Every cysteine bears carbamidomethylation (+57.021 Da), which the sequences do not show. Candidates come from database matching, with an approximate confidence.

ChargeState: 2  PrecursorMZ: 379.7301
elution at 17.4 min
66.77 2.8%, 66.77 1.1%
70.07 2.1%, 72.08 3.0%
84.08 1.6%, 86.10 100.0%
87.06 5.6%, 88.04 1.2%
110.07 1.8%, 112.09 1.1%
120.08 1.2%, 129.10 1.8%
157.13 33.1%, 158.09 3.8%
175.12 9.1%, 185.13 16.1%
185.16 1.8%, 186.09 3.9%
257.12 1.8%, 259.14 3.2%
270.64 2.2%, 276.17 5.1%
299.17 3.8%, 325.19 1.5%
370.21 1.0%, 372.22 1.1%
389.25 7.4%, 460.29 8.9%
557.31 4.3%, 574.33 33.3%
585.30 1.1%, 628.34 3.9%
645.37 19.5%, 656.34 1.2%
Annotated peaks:
m/z 175.12: y1
m/z 276.17: y2
m/z 389.25: y3
m/z 460.29: y4
m/z 574.33: y5
m/z 645.37: y6
m/z 185.13: b2
m/z 299.17: b3
m/z 370.21: b4
m/z 158.09: y1-17
m/z 259.14: y2-17
m/z 372.22: y3-17
m/z 557.31: y5-17
m/z 628.34: y6-17
m/z 157.13: a2
m/z 186.09: internal-AN
m/z 257.12: internal-ANA
m/z 86.10: imm(L/I)
m/z 87.06: imm(N)
m/z 112.09: imm(R-17)
Leading candidate: LANALTR
Confidence: firm
PTMs: none | Theoretical neutral mass: 757.4446 Da | Error: +1.3 ppm | Matched intensity: 92% | Protein match: Medium-chain fatty acid--CoA ligase (alkK, Q1CYM5) | Protein positions: 53-59 | Protein's organism: Myxococcus xanthus

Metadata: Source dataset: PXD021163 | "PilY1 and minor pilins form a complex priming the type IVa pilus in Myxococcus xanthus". Species sampled: Myxococcus xanthus DK 1622. Recorded for this sample: strain: DK1622 derivative. The enzyme used for digestion was trypsin. Note that the instrument was Q Exactive.